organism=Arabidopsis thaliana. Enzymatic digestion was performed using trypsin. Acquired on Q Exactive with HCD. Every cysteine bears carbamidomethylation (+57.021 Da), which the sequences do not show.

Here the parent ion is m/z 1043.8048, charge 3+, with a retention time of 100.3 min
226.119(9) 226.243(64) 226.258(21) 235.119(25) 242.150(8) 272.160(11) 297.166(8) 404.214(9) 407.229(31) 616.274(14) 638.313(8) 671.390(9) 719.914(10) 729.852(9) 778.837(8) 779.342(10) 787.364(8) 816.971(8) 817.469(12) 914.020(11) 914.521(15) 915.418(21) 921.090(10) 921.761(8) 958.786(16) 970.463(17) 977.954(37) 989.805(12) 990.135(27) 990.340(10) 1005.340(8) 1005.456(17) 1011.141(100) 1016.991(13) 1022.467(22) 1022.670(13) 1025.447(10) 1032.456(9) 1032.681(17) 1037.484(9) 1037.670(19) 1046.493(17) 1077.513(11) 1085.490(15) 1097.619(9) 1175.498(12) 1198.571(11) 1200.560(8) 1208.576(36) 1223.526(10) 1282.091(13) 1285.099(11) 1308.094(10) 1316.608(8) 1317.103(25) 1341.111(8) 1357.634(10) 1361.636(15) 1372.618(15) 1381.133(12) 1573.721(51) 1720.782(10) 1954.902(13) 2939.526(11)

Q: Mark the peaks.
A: y3+ +PYK (407.229); y6+ +SGS (638.313); y9+ +NFA (970.463); y10+ +D (1085.490); y11+ +L (1198.571); y12+ +Y (1361.636); y14+ +PD (1573.721); y14++ (787.364); y15+ +F (1720.782); y17+ +PH (1954.902); y17++ (977.954); y18++ +H (1046.493); y21++ +PNL (1208.576); y22++ +M(+15.99) (1282.091); b3+ +TGI (272.160); b10+ (1175.498); b13++ +PHF (778.837); y18-H2O++ (1037.484); y23-H3PO4++ (1316.608); b6-H3PO4+ (616.274); b10-H3PO4+ (1077.513); b13-H3PO4++ (729.852); prec-H3PO4+++ (1011.141); prec-CH4SO+++ (1022.467); internal HP (235.119); internal IQ (242.150); b13++ isotope (779.342)

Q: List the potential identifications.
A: TGIQS(+79.97)M(+15.99)PNLHPHFPDYLDNFASGSPYK
Confidence: 95%

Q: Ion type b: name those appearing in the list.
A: b3, b10 and b13.

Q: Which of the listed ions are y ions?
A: y3, y6, y9, y10, y11, y12, y14, y15, y17, y18, y21 and y22.

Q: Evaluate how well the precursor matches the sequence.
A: Referenced to the computed m/z of 1043.7986, the error is +6.0 ppm.

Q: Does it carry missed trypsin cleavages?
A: The peptide contains none.